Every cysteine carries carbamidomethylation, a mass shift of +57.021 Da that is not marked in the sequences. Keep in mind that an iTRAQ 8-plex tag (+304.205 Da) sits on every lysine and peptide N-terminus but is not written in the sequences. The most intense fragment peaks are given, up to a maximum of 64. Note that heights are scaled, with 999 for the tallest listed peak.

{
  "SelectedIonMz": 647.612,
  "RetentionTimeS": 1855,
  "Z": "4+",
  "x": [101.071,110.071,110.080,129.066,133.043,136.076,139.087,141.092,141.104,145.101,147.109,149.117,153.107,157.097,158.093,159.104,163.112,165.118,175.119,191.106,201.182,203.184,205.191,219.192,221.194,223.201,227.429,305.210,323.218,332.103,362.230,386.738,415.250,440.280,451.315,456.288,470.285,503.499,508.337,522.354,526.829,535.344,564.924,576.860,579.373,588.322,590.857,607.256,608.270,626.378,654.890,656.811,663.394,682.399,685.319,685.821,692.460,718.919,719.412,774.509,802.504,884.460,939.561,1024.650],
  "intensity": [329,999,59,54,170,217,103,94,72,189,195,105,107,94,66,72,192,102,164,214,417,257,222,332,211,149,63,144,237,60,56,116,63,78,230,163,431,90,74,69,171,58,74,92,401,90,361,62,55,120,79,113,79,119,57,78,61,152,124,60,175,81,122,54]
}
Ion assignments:
imm(Q)	101.071
imm(H)	110.071
imm(C(cam))	133.043
tag ion	305.210
int. CGN	332.103
y1	451.315
b5++	470.285
y2	522.354
b6++	526.829
y3	579.373
b7++	590.857
b8++	626.378
b9++	654.890
y4	692.460
b10++	718.919
a4	774.509
b4	802.504
b13++	884.460
b5	939.561
Ranked matches:
#1 REIVHIQAGQCGNQIGAK (0.50)
#2 REIVHLQAGQCGNQIGAK (0.50)
The I/L forms fit the peaks equally well.
Neutral mass: 2586.419 Da

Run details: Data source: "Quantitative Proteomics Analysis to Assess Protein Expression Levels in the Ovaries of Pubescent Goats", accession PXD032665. The sample analysed here came from Capra hircus. Conditions of this sample: strain: Anhui white goat; material: ovary; itraq mix: prepubertal and pubertal ovaries. The peptides come from proteins digested with trypsin. Instrument | Q Exactive HF.